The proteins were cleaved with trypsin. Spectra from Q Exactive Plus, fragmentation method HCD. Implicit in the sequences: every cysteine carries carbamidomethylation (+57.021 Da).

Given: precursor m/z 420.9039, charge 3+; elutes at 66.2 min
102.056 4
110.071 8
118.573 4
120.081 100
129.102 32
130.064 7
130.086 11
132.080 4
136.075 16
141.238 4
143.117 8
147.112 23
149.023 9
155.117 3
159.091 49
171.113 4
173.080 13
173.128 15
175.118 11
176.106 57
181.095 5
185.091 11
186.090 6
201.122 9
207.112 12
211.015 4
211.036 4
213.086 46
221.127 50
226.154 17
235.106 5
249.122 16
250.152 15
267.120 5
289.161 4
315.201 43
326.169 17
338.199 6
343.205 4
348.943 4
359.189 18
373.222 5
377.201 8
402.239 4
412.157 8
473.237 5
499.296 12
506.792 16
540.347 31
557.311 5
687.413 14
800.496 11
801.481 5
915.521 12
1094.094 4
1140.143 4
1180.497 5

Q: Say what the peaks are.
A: Imm-F = 120.081 | y1-18 = 129.102 | y1-17 = 130.086 | y1 = 147.112 | int(PD-28) = 185.091 | y2-17 = 201.122 | int(PD) = 213.086 | a2 = 221.127 | int(PK) = 226.154 | b2 = 249.122 | y3 = 315.201 | int(PDI) = 326.169 | y9^3 = 338.199 | int(FPK) = 373.222 | int(PDIF) = 473.237 | y9^2 = 506.792 | y5 = 540.347 | y10^2 = 557.311 | y6 = 687.413 | y7 = 800.496 | y8 = 915.521

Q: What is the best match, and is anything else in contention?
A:
#1 FTPDIFPKPAK	almost certain, 99%